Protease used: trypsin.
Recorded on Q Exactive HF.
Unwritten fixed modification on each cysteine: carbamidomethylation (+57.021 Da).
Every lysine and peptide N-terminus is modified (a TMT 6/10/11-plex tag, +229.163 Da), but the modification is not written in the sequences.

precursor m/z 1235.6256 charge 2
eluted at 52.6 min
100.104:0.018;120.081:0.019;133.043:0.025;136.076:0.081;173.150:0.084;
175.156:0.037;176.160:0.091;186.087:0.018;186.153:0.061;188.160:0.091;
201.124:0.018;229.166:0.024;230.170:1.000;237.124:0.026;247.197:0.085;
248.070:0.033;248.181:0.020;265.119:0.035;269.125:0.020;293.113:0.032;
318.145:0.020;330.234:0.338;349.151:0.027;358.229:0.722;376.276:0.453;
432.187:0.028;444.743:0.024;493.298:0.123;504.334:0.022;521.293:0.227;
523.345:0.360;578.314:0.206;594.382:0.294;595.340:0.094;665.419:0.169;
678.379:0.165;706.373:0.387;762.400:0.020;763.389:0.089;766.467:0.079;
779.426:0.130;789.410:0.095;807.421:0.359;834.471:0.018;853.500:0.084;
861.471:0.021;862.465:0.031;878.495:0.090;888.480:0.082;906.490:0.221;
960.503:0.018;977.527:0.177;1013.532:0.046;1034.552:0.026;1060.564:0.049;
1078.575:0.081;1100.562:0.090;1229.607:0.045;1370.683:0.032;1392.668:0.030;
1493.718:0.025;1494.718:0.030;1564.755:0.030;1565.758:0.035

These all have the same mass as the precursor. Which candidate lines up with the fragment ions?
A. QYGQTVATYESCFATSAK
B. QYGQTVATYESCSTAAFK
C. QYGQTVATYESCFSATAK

B fits best. Matched b and y ions by option: 17 for A, 21 for B and 17 for C.

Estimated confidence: secure, 99%
Assignments: y1 376.276, y2 523.345, y3 594.382, y4 665.419, y5 766.467, y6 853.500, y7 1013.532, y8 1100.562, y9 1229.607, y10 1392.668, y11 1493.718, y12 1564.755, b1 358.229, b2 521.293, b3 578.314, b4 706.373, b5 807.421, b6 906.490, b7 977.527, b8 1078.575, b10 1370.683, b5-H2O 789.410, b6-H2O 888.480, b7-NH3 960.503, b8-H2O 1060.564, a1 330.234, a2 493.298, a4 678.379, a5 779.426, a6 878.495, int GQ 186.087, int TV 201.124, int TY-CO 237.124, int SC 248.070, int TY 265.119, int YE 293.113, int YGQ 349.151, imm F 120.081, imm C(cam) 133.043, imm Y 136.076, cleaved tag 230.170, y11+i 1494.718, y12+i 1565.758